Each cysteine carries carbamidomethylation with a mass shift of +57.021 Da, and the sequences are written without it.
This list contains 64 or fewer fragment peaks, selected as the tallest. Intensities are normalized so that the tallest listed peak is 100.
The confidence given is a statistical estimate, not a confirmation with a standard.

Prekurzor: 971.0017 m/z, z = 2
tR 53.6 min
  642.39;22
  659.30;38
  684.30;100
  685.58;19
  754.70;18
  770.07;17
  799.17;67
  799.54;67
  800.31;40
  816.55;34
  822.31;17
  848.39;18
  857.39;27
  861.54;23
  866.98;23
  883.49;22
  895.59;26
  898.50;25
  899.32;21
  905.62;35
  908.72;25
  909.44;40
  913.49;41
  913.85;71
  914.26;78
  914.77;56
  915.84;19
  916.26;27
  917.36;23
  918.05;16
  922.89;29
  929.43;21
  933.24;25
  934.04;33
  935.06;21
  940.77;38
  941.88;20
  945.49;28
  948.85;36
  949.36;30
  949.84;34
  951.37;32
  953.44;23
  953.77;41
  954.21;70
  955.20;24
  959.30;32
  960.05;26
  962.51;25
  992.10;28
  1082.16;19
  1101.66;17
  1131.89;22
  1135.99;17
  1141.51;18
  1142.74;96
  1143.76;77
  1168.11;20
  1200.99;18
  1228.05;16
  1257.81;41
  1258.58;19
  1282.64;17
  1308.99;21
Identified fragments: 659.30 y(5), 684.30 b(6), 799.54 b(7), 898.50 b(8), 913.85 y(16)++, 1142.74 y(10), 1143.76 y(10) iso1, 1257.81 y(11), 1282.64 b(12)
Top candidate: DRVTPDDVATVIPNCLR, fairly high, 90%
Modified residues: only the fixed ones | Chemical formula: C81H137N25O28S | Calculated mass: 1939.9786 Da | Precursor error: +5.3 ppm | Matched intensity: 25% | Bond coverage: 5 of 16 | Measured neutral mass: 1939.989 Da | Order taken from the database: R2-D6, A9-I12, P13-R17

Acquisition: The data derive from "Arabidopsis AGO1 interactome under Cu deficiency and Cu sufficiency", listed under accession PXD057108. Taxon: Arabidopsis thaliana. Sample conditions: strain: Col-0; material: seedlings; time: 12 days growth; extract: Strep-Tactin affinity purification of TST-AGO1 complexes. Digestion enzyme: trypsin. Mass spectrometer Orbitrap Fusion, fragmentation CID. Expect fragment mass errors of up to 0.5 m/z.